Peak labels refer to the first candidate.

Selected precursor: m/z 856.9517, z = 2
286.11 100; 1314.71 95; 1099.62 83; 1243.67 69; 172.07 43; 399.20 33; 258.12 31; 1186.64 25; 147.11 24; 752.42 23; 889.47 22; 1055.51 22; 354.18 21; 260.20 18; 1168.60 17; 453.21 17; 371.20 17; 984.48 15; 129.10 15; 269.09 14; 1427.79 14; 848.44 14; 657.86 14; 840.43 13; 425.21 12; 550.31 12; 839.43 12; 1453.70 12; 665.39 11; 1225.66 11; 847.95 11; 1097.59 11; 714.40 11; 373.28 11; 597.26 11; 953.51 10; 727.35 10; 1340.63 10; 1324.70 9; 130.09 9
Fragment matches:
y1 +K 147.11
y2 +L 260.20
y3 +L 373.28
y5 +YE 665.39
y6 +S 752.42
y7 +H 889.47
y9 +PL 1099.62
y9 2+ 550.31
y10 +S 1186.64
y11 +G 1243.67
y12 +A 1314.71
y12 2+ 657.86
y13 +I 1427.79
y13 2+ 714.40
b2 +NG 172.07
b3 +N 286.11
b4 +I 399.20
b13 1340.63
b14 +L 1453.70
b14 2+ 727.35
y1-H2O 129.10
y1-NH3 130.09
y11-H2O 1225.66
b3-NH3 269.09
b5-NH3 453.21
b7-NH3 597.26
a3 258.12
a4 371.20
precursor-H2O 2+ 847.95
precursor-NH3 2+ 848.44
Candidate peptides:
1. NGNIAGSPLHSYELLK	0.99
Modified residues: none
Precursor mass error: -0.3 ppm
Bond coverage: 12 of 15
Measured neutral mass: 1711.889 Da

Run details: Sample conditions: run type: standard. Dissociation method: HCD. No biological sample was used; the peptides were synthesised.